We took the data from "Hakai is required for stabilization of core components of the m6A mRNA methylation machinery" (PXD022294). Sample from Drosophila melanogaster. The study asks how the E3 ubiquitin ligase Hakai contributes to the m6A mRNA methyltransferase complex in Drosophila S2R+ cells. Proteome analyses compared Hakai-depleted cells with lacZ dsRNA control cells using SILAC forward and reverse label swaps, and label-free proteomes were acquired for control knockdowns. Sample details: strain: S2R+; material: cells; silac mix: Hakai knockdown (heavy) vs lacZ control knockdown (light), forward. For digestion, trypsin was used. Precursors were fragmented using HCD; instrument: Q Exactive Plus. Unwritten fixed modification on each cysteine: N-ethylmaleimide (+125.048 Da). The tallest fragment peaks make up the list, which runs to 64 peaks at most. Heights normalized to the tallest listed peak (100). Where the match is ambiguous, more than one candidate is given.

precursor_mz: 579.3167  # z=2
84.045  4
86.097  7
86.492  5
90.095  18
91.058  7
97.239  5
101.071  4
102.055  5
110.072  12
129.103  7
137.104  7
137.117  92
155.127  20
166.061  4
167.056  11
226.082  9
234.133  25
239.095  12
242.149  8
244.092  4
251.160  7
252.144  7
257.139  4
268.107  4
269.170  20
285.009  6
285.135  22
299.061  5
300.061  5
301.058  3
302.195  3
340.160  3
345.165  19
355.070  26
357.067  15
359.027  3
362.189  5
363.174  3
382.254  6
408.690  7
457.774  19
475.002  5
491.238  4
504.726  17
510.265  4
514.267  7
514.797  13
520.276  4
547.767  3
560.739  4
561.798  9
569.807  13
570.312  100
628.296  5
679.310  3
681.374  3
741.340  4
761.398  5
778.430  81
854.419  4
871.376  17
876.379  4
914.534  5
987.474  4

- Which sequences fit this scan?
  ENK[Label:13C(6)15N(2)]PNNALNK[Label:13C(6)15N(2)] [secure]

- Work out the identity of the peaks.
  155.127: y1; 269.170: y2; 382.254: y3; 681.374: y6; 778.430: y7; 914.534: y8; 457.774: y8++; 514.797: y9++; 244.092: b2; 137.117: y1-H2O; 251.160: y2-H2O; 252.144: y2-NH3; 761.398: y7-NH3; 226.082: b2-H2O; 362.189: b3-H2O; 363.174: b3-NH3; 102.055: a1; 570.312: p-H2O++; 510.265: PNNAL internal; 84.045: immonium E-H2O; 86.097: immonium L/I

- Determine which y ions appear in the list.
  y1, y2, y3, y6, y7, y8 and y9.